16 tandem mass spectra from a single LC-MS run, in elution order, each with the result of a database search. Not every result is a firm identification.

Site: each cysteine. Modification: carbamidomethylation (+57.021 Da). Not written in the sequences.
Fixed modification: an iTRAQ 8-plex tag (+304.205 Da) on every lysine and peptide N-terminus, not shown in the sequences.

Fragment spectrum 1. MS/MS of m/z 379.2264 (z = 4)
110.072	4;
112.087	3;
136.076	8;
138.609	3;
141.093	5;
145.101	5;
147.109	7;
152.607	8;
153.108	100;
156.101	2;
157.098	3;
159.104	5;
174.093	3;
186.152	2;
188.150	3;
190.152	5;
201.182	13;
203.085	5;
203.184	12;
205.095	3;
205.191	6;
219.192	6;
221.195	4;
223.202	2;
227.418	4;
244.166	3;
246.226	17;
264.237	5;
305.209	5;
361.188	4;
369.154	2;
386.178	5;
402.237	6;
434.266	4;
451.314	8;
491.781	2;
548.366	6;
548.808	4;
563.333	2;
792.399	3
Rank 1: LNDRYPK
Probability correct: 90%
Lower-ranked matches: none close
Modifications: only the fixed ones
Monoisotopic mass: 1512.8874 Da
Order not fixed by the main ion series: none
Ions assigned: 451.314 -> y1; 548.366 -> y2; 434.266 -> y4++; 491.781 -> y5++; 548.808 -> y6++; 402.237 -> b4++; 112.087 -> imm(R-NH3); 136.076 -> imm(Y); 305.209 -> whole tag

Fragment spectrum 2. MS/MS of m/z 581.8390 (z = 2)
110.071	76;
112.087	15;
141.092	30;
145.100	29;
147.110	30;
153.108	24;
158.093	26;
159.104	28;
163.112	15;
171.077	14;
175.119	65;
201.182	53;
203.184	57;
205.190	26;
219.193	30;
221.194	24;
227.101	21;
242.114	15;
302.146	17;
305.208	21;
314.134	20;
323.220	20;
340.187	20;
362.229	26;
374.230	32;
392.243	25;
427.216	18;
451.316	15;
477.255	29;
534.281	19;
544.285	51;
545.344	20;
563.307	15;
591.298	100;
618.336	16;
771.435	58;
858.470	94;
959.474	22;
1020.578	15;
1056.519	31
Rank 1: SPEIISGR
Probability correct: 90%
Lower-ranked matches: none close
Modifications: only the fixed ones
Monoisotopic mass: 1161.6660 Da
Order not fixed by the main ion series: P2-E3, I4-G7
Ions assigned: 175.119 -> y1; 545.344 -> y5; 771.435 -> y7; 392.243 -> b1; 618.336 -> b3; 158.093 -> y1-NH3; 302.146 -> y3-NH3; 112.087 -> imm(R-NH3)

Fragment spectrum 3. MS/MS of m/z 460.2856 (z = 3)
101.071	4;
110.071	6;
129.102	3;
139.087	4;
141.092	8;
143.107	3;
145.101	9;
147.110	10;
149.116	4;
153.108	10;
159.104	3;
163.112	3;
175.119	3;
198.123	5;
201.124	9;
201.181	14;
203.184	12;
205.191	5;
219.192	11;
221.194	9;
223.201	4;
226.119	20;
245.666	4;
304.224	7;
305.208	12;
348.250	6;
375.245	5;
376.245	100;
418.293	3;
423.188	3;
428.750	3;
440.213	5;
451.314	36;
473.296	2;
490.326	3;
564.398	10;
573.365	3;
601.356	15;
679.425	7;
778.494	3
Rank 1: APQVDIK
Probability correct: 99%
Lower-ranked matches: none close
Modifications: only the fixed ones
Monoisotopic mass: 1377.8441 Da
Order not fixed by the main ion series: none
Ions assigned: 451.314 -> y1; 564.398 -> y2; 679.425 -> y3; 778.494 -> y4; 376.245 -> b1; 473.296 -> b2; 601.356 -> b3; 348.250 -> a1; 573.365 -> a3; 198.123 -> internal PQ-CO; 226.119 -> internal PQ; 440.213 -> internal PQVD; 101.071 -> imm(Q); 305.208 -> whole tag

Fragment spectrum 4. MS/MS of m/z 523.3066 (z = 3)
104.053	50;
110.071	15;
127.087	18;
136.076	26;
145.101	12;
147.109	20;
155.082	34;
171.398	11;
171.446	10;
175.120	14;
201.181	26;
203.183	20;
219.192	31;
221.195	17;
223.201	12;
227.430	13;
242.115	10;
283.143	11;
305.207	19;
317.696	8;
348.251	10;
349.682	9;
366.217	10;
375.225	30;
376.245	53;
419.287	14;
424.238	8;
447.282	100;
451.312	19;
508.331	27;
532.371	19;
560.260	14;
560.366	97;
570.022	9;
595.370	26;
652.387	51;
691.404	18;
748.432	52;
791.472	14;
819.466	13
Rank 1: AAIMGAPGSGK
Probability correct: 99%
Lower-ranked matches: none close
Modifications: only the fixed ones
Monoisotopic mass: 1566.9013 Da
Order not fixed by the main ion series: none
Ions assigned: 451.312 -> y1; 508.331 -> y2; 595.370 -> y3; 652.387 -> y4; 375.225 -> y5++; 376.245 -> b1; 447.282 -> b2; 560.366 -> b3; 691.404 -> b4; 748.432 -> b5; 819.466 -> b6; 317.696 -> y4-H2O++; 366.217 -> y5-H2O++; 348.251 -> a1; 419.287 -> a2; 532.371 -> a3; 791.472 -> a6; 127.087 -> internal PG-CO; 155.082 -> internal PG; 104.053 -> imm(M); 305.207 -> whole tag

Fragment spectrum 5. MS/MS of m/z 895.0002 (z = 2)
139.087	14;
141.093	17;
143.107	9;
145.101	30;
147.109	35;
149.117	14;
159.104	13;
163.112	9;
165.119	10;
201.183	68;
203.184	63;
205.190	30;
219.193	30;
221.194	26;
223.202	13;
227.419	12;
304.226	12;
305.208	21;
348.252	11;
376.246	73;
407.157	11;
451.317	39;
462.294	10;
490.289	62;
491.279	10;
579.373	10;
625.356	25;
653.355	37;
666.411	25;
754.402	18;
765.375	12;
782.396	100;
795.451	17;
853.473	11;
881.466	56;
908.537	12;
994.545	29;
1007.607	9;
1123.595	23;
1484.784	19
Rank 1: ANYEVLESQK
Probability correct: 99%
Lower-ranked matches: none close
Modifications: only the fixed ones
Monoisotopic mass: 1787.9879 Da
Order not fixed by the main ion series: none
Ions assigned: 451.317 -> y1; 579.373 -> y2; 666.411 -> y3; 795.451 -> y4; 908.537 -> y5; 1007.607 -> y6; 376.246 -> b1; 490.289 -> b2; 653.355 -> b3; 782.396 -> b4; 881.466 -> b5; 994.545 -> b6; 1123.595 -> b7; 765.375 -> b4-NH3; 348.252 -> a1; 462.294 -> a2; 625.356 -> a3; 754.402 -> a4; 853.473 -> a5; 407.157 -> internal NYE

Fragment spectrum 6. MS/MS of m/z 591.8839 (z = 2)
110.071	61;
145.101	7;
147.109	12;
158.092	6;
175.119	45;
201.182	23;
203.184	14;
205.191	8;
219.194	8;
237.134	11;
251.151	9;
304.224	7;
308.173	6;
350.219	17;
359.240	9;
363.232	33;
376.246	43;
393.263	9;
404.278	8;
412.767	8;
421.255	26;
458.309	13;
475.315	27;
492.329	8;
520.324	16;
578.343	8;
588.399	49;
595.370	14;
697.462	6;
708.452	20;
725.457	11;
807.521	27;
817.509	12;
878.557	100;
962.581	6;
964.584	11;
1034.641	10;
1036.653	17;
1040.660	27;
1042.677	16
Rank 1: AVLHVALR
Probability correct: 99%
Lower-ranked matches: none close
Modifications: only the fixed ones
Monoisotopic mass: 1181.7551 Da
Order not fixed by the main ion series: A6-L7
Ions assigned: 175.119 -> y1; 359.240 -> y3; 458.309 -> y4; 595.370 -> y5; 708.452 -> y6; 807.521 -> y7; 376.246 -> b1; 475.315 -> b2; 588.399 -> b3; 725.457 -> b4; 363.232 -> b4++; 412.767 -> b5++; 158.092 -> y1-NH3; 578.343 -> y5-NH3; 697.462 -> a4; 237.134 -> internal HV; 251.151 -> internal LH; 308.173 -> internal HVA; 350.219 -> internal VLH; 421.255 -> internal LHVA; 110.071 -> imm(H)

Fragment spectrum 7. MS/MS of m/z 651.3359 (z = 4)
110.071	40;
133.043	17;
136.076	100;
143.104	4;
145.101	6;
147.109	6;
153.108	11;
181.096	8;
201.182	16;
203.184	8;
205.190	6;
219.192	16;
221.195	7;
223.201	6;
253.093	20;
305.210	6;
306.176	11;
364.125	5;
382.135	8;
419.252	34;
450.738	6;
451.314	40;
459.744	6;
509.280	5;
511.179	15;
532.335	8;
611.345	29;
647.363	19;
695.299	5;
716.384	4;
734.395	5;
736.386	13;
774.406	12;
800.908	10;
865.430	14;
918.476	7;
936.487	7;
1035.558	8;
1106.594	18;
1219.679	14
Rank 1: NLDSTTVAIHDEEVYCK
Probability correct: 99%
Lower-ranked matches: none close
Modifications: only the fixed ones
Monoisotopic mass: 2601.3206 Da
Order not fixed by the main ion series: H10-D11
Ions assigned: 451.314 -> y1; 611.345 -> y2; 306.176 -> y2++; 774.406 -> y3; 419.252 -> b1; 532.335 -> b2; 647.363 -> b3; 734.395 -> b4; 936.487 -> b6; 1035.558 -> b7; 1106.594 -> b8; 1219.679 -> b9; 736.386 -> b11++; 800.908 -> b12++; 865.430 -> b13++; 716.384 -> b4-H2O; 918.476 -> b6-H2O; 253.093 -> internal HD; 364.125 -> internal HDE-H2O; 382.135 -> internal HDE; 511.179 -> internal HDEE; 110.071 -> imm(H); 133.043 -> imm(C(cam)); 136.076 -> imm(Y); 305.210 -> whole tag

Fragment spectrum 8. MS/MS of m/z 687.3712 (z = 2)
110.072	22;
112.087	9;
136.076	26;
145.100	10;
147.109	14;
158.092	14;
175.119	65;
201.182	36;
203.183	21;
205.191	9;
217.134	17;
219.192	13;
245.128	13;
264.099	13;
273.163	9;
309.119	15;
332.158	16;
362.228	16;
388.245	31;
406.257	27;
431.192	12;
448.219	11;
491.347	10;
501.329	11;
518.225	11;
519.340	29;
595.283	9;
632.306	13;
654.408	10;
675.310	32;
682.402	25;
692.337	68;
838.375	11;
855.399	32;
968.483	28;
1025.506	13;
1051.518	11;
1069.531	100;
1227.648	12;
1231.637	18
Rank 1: TLYPFSGER
Probability correct: 99%
Lower-ranked matches: none close
Modifications: only the fixed ones
Monoisotopic mass: 1372.7294 Da
Order not fixed by the main ion series: S6-E8
Ions assigned: 175.119 -> y1; 448.219 -> y4; 595.283 -> y5; 692.337 -> y6; 855.399 -> y7; 968.483 -> y8; 406.257 -> b1; 519.340 -> b2; 682.402 -> b3; 158.092 -> y1-NH3; 431.192 -> y4-NH3; 675.310 -> y6-NH3; 838.375 -> y7-NH3; 501.329 -> b2-H2O; 491.347 -> a2; 654.408 -> a3; 217.134 -> internal PF-CO; 245.128 -> internal PF; 332.158 -> internal PFS; 518.225 -> internal PFSGE; 112.087 -> imm(R-NH3); 136.076 -> imm(Y)

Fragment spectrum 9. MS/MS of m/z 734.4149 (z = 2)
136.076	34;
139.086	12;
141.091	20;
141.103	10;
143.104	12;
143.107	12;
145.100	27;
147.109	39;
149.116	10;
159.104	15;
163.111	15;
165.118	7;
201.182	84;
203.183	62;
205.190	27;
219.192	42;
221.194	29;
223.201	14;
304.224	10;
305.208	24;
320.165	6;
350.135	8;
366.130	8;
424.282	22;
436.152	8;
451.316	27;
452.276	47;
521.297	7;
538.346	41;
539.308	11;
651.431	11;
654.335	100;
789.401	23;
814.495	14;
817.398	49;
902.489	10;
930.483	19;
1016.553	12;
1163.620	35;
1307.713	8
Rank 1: FSDYISK
Probability correct: 99%
Lower-ranked matches: none close
Modifications: only the fixed ones
Monoisotopic mass: 1466.8231 Da
Order not fixed by the main ion series: none
Ions assigned: 451.316 -> y1; 538.346 -> y2; 651.431 -> y3; 814.495 -> y4; 1016.553 -> y6; 452.276 -> b1; 539.308 -> b2; 654.335 -> b3; 817.398 -> b4; 930.483 -> b5; 521.297 -> b2-H2O; 424.282 -> a1; 789.401 -> a4; 902.489 -> a5; 366.130 -> internal SDY; 136.076 -> imm(Y); 305.208 -> whole tag

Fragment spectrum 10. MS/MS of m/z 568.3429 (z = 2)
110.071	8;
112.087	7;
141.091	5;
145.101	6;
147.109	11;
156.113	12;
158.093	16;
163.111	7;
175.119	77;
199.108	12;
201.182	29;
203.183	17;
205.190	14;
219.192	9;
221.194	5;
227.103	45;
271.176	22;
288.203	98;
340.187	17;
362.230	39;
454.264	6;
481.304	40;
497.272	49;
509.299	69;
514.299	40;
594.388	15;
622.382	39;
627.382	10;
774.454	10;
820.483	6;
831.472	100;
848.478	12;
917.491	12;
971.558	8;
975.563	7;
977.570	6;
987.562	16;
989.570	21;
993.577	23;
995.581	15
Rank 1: GFIPEIR
Probability correct: 99%
Lower-ranked matches: none close
Modifications: only the fixed ones
Monoisotopic mass: 1134.6704 Da
Order not fixed by the main ion series: P4-E5
Ions assigned: 175.119 -> y1; 288.203 -> y2; 514.299 -> y4; 627.382 -> y5; 774.454 -> y6; 362.230 -> b1; 509.299 -> b2; 622.382 -> b3; 848.478 -> b5; 158.093 -> y1-NH3; 271.176 -> y2-NH3; 497.272 -> y4-NH3; 481.304 -> a2; 594.388 -> a3; 820.483 -> a5; 199.108 -> internal PE-CO; 227.103 -> internal PE; 340.187 -> internal IPE; 112.087 -> imm(R-NH3)

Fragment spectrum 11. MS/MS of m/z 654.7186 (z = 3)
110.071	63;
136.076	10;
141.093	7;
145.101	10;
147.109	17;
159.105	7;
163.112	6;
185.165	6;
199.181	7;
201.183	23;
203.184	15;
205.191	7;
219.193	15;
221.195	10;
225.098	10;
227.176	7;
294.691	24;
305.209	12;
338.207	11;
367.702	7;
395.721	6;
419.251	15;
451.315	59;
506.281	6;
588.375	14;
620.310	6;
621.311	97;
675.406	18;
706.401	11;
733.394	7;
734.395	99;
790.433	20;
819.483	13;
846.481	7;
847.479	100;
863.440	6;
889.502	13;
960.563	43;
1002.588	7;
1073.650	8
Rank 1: NSDLLLLVDSHK
Probability correct: 99%
Lower-ranked matches: none close
Modifications: only the fixed ones
Monoisotopic mass: 1961.1407 Da
Order not fixed by the main ion series: none
Ions assigned: 451.315 -> y1; 588.375 -> y2; 294.691 -> y2++; 675.406 -> y3; 338.207 -> y3++; 790.433 -> y4; 395.721 -> y4++; 889.502 -> y5; 1002.588 -> y6; 419.251 -> b1; 506.281 -> b2; 621.311 -> b3; 734.395 -> b4; 847.479 -> b5; 960.563 -> b6; 1073.650 -> b7; 706.401 -> a4; 819.483 -> a5; 199.181 -> internal LL-CO; 225.098 -> internal SH; 227.176 -> internal LL; 110.071 -> imm(H); 305.209 -> whole tag

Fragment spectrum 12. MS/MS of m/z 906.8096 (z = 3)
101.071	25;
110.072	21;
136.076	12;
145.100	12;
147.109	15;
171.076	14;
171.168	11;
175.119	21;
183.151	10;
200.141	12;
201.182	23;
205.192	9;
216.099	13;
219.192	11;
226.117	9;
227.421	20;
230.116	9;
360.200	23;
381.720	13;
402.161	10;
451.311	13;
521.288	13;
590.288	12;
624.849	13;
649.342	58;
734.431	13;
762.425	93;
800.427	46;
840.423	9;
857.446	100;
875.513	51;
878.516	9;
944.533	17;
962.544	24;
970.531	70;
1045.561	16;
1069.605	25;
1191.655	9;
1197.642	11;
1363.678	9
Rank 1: SEQLLSTQGDASQVIGPLTEGQR
Probability correct: 99%
Lower-ranked matches: none close
Modifications: only the fixed ones
Monoisotopic mass: 2717.4139 Da
Order not fixed by the main ion series: S1-E2, T7-Q8, G9-D10, A11-S12, P17-L18, T19-E20, G21-Q22
Ions assigned: 175.119 -> y1; 360.200 -> y3; 590.288 -> y5; 800.427 -> y7; 857.446 -> y8; 970.531 -> y9; 1069.605 -> y10; 1197.642 -> y11; 521.288 -> b2; 649.342 -> b3; 762.425 -> b4; 875.513 -> b5; 962.544 -> b6; 1191.655 -> b8; 1363.678 -> b10; 840.423 -> y8-NH3; 944.533 -> b6-H2O; 734.431 -> a4; 216.099 -> internal SQ; 402.161 -> internal TQGD; 101.071 -> imm(Q)

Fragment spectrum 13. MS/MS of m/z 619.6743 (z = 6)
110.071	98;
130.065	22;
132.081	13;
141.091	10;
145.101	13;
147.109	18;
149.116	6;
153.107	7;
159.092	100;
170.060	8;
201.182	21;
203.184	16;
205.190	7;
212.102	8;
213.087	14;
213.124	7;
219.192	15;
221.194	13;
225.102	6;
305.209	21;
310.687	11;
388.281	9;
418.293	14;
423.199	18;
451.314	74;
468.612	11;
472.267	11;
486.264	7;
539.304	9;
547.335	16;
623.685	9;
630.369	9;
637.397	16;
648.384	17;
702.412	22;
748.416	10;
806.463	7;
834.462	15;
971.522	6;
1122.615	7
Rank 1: IETWHKPDLGTLENVHGLDPNTWK
Probability correct: 90%
Lower-ranked matches: none close
Modifications: only the fixed ones
Monoisotopic mass: 3712.0141 Da
Order not fixed by the main ion series: P7-D8, L9-N14, V15-T22
Ions assigned: 451.314 -> y1; 637.397 -> y2; 418.293 -> b1; 547.335 -> b2; 648.384 -> b3; 834.462 -> b4; 971.522 -> b5; 486.264 -> b5++; 702.412 -> b6++; 468.612 -> b6+++; 539.304 -> b8+++; 748.416 -> b14+++; 310.687 -> y2-NH3++; 630.369 -> b3-H2O; 806.463 -> a4; 212.102 -> internal PN; 213.087 -> internal PD; 423.199 -> internal HGLD; 110.071 -> imm(H); 159.092 -> imm(W); 305.209 -> whole tag

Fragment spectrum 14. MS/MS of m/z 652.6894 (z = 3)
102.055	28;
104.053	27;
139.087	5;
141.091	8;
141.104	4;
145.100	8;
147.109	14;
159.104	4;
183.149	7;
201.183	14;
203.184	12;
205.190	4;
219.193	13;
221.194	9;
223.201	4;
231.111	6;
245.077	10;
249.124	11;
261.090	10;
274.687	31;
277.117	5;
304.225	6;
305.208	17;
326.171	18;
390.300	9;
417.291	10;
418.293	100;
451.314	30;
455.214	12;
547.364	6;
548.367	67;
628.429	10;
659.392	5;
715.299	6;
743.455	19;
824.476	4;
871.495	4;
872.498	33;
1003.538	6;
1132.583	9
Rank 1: LPIDEMEFEPK
Probability correct: 99%
Lower-ranked matches: none close
Modifications: only the fixed ones
Monoisotopic mass: 1955.0535 Da
Order not fixed by the main ion series: P2-I3, F8-E9
Ions assigned: 451.314 -> y1; 548.367 -> y2; 274.687 -> y2++; 824.476 -> y4; 418.293 -> b1; 628.429 -> b3; 743.455 -> b4; 872.498 -> b5; 1003.538 -> b6; 1132.583 -> b7; 659.392 -> y3-H2O; 390.300 -> a1; 245.077 -> internal DE; 249.124 -> internal EF-CO; 261.090 -> internal EM; 277.117 -> internal EF; 326.171 -> internal PID; 455.214 -> internal PIDE; 102.055 -> imm(E); 104.053 -> imm(M); 305.208 -> whole tag

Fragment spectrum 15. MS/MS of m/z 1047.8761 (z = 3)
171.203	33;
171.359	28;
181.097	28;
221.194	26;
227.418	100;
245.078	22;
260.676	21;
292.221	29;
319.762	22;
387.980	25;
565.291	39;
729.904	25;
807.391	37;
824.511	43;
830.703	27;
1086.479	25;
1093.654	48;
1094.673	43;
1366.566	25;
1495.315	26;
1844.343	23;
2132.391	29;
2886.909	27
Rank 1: MENQSENNDIDEVIIPTAPLYK
Probability correct: 60%
Lower-ranked matches: none of these (confidence 40%)
Ions assigned: 824.511 -> y4; 1093.654 -> y7; 565.291 -> b2; 807.391 -> b4; 1366.566 -> b9

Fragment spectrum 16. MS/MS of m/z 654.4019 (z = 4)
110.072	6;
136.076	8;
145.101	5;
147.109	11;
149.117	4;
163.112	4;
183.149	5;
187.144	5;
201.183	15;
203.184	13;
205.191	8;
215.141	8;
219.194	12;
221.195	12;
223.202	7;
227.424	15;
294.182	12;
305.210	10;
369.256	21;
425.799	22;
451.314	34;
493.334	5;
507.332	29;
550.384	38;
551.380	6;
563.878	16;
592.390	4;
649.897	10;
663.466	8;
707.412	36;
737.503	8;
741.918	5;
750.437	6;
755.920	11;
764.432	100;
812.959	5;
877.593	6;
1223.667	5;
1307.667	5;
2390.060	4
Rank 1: KIYIGDDNPLTLIVK
Probability correct: 99%
Lower-ranked matches: none close
Modifications: only the fixed ones
Monoisotopic mass: 2613.5874 Da
Order not fixed by the main ion series: T11-L12
Ions assigned: 451.314 -> y1; 550.384 -> y2; 663.466 -> y3; 877.593 -> y5; 737.503 -> b1; 369.256 -> b1++; 425.799 -> b2++; 507.332 -> b3++; 563.878 -> b4++; 592.390 -> b5++; 649.897 -> b6++; 707.412 -> b7++; 764.432 -> b8++; 812.959 -> b9++; 755.920 -> b8-NH3++; 136.076 -> imm(Y); 305.210 -> whole tag

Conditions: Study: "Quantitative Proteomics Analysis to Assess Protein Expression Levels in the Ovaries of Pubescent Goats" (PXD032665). The analysed material came from Capra hircus. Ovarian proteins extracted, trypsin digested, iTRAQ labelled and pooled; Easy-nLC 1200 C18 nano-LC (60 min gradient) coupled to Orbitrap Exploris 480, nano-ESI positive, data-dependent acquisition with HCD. Experimental condition: strain: Anhui white goat; material: ovary; itraq mix: prepubertal and pubertal ovaries. Proteins were subjected to digestion with trypsin.